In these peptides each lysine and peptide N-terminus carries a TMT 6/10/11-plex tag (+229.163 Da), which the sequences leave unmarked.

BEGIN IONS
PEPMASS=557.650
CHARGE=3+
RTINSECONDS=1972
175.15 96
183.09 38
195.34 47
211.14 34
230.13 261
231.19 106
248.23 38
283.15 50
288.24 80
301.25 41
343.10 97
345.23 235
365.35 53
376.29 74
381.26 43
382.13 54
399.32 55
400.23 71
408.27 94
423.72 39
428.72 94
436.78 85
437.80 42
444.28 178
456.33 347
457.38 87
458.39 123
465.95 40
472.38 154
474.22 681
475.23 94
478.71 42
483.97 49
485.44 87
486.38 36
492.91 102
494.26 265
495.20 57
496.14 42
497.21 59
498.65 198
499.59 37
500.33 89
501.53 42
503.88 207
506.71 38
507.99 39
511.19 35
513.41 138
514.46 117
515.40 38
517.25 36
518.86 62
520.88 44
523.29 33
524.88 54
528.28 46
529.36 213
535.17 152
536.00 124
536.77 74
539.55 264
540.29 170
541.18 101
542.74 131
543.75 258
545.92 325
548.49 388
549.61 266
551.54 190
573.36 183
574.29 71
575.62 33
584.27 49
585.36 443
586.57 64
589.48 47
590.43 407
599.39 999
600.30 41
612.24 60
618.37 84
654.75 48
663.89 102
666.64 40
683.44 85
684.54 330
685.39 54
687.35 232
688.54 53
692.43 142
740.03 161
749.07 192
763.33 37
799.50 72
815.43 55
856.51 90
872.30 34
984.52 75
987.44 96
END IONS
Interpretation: LIEVN(+0.98)GQNVEGLR
Match probability: 99%
Modifications: deamidation on N5 | Calculated mass: 1669.9202 Da | Share of listed intensity explained: 51% | Bonds covered: 11 of 12 | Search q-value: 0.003 | Organism: Homo sapiens | Residues whose order the peaks leave open: L1-I2
Peak labels:
y1+: 175.15
y2+: 288.24
y3+: 345.23
y4+: 474.22
y5+: 573.36
y6+: 687.35
y7+: 815.43
y7++: 408.27
y8++: 436.78
y9+: 987.44
y9++: 494.26
y10++: 543.75
b2+: 456.33
b3+: 585.36
b4+: 684.54
b5+: 799.50
b6+: 856.51
b6++: 428.72
b7+: 984.52
b7++: 492.91
b9++: 599.39
b10++: 663.89
b11++: 692.43
b12++: 749.07
b9-H2O++: 590.43
b11-H2O++: 683.44
b12-H2O++: 740.03
b2+ isotope: 457.38
y4+ isotope: 475.23
y5+ isotope: 574.29
b4+ isotope: 685.39
y6+ isotope: 688.54

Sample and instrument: This one is from Homo sapiens. The enzyme used for digestion was trypsin. Note that the data were acquired on Orbitrap Fusion Lumos with CID fragmentation. Fragment m/z values are accurate only to about 0.5.